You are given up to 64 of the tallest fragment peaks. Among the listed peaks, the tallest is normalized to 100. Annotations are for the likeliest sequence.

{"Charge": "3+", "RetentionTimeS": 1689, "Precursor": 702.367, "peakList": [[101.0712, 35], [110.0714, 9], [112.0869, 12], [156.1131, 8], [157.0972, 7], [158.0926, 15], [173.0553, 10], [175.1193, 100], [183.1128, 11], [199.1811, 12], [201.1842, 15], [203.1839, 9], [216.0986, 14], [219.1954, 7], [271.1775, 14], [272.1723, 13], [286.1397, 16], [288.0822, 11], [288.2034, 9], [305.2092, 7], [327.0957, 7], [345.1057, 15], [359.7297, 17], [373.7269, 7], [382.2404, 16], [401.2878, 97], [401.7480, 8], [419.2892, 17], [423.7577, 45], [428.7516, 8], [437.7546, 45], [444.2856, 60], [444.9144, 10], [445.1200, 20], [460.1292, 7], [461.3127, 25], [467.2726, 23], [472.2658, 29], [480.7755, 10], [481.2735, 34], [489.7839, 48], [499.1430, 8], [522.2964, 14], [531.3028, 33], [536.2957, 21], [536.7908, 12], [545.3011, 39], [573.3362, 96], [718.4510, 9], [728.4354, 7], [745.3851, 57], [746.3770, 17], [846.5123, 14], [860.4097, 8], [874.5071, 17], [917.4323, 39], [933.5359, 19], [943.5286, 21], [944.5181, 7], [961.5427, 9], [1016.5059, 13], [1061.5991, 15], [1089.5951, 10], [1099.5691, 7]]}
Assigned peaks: y1 at 175.12, y3 at 401.29, y5 at 573.34, y7 at 745.39, b5++ at 437.75, y9 at 917.43, b7++ at 545.30, imm(Q) at 101.07, b6++ at 481.27, b6-H2O++ at 472.27, b1 at 461.31, b7-H2O++ at 536.30, b6-H2O at 943.53, a6 at 933.54, y7 isotope at 746.38, b5 at 874.51, int(PST) at 286.14, int(GDGD) at 345.11, y1-NH3 at 158.09, a7 at 1061.60, y2-NH3 at 271.18, int(QS) at 216.10, a5 at 846.51, y10 at 1016.51, b7-NH3++ at 536.79, imm(R-NH3) at 112.09, int(DGD) at 288.08, int(GD) at 173.06, b7 at 1089.60, y2 at 288.20, b6 at 961.54, y8 at 860.41, b5-H2O++ at 428.75, b4++ at 373.73, cleaved tag at 305.21, b4-H2O at 728.44, b6-NH3 at 944.52, int(VG) at 157.10
Proposed sequence: [iTRAQ8plex]-RPSTQSQVGDGDGDLIR (prob. 99%)
Elemental formula: C79[13C]7H145N28[15N]O32 | Explained intensity: 68% | Bonds covered: 12 of 16 | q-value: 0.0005 | Protein match: RAB36, member RAS oncogene family (Rab36, A0ABK0L3X9) | Precursor neutral mass: 2104.079 Da

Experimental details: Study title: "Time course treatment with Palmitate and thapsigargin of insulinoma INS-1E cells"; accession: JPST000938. Organism(s): Rattus rattus. Sample details: material: INS-1E insulinoma cells; strain: INS-1E. Proteolytic enzyme: trypsin. Instrument: LTQ Orbitrap Velos, HCD.